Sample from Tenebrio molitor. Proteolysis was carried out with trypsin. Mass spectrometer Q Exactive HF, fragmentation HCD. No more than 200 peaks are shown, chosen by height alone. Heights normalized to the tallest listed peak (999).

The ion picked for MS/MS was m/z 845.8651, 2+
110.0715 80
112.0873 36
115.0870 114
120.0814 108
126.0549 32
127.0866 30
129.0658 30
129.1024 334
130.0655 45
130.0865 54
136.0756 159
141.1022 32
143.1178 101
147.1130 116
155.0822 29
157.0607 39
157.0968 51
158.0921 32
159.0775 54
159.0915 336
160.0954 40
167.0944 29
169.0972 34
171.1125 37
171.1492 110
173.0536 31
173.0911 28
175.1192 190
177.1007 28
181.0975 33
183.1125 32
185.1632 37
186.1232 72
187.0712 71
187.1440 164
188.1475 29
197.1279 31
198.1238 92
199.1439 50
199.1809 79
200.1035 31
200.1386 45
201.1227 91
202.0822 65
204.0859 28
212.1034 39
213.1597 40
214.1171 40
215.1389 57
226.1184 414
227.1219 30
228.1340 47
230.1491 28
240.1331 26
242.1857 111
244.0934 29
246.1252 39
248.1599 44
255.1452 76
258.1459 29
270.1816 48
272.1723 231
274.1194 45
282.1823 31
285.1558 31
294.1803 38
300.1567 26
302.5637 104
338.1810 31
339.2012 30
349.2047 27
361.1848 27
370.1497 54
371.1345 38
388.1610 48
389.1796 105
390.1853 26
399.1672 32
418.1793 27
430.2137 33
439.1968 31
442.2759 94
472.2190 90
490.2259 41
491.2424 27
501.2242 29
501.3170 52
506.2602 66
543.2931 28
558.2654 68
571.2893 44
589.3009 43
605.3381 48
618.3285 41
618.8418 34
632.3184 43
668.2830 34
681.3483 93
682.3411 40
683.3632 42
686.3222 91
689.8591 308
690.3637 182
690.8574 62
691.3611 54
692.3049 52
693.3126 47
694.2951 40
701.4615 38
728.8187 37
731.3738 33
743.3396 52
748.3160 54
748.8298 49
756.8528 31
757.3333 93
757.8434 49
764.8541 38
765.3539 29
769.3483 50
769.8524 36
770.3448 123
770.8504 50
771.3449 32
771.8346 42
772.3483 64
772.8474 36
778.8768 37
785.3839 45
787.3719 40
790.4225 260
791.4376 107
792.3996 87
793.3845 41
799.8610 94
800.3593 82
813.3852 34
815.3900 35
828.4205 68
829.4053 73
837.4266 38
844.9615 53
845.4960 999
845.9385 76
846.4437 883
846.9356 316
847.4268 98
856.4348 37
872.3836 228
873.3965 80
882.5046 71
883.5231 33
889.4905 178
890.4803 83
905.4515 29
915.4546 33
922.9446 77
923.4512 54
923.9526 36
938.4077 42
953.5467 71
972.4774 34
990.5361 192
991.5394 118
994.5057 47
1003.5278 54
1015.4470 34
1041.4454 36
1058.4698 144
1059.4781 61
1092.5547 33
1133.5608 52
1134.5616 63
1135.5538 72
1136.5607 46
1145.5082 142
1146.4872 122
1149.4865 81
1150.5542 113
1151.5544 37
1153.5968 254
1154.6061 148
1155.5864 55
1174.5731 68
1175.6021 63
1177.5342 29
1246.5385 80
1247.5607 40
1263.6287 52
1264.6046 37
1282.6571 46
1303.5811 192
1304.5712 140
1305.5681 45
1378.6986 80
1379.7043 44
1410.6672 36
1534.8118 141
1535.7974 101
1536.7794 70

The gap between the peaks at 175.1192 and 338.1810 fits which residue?
The distance between the peaks is 163.0618, which fits the residue mass of tyrosine (Y), 163.0633.

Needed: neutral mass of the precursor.
1689.716 Da [(m/z − 1.00728) × 2].

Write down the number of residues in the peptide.
Residues: 14.

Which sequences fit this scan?
NSWGTSWGEQGYYR, probability 99%

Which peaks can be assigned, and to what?
175.1192 = y(1); 338.1810 = y(2); 558.2654 = y(4); 686.3222 = y(5); 872.3836 = y(7); 1058.4698 = y(8); 1145.5082 = y(9); 1246.5385 = y(10); 1303.5811 = y(11); 202.0822 = b(2); 388.1610 = b(3); 158.0921 = y(1)-NH3; 1041.4454 = y(8)-NH3; 370.1497 = b(3)-H2O; 371.1345 = b(3)-NH3; 112.0873 = imm R-NH3; 136.0756 = imm Y; 159.0915 = imm W; 160.0954 = imm W 13C; 1059.4781 = y(8) 13C

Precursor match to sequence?
That is an error of -0.9 ppm, since the calculated m/z is 845.8659.

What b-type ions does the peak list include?
b2 and b3.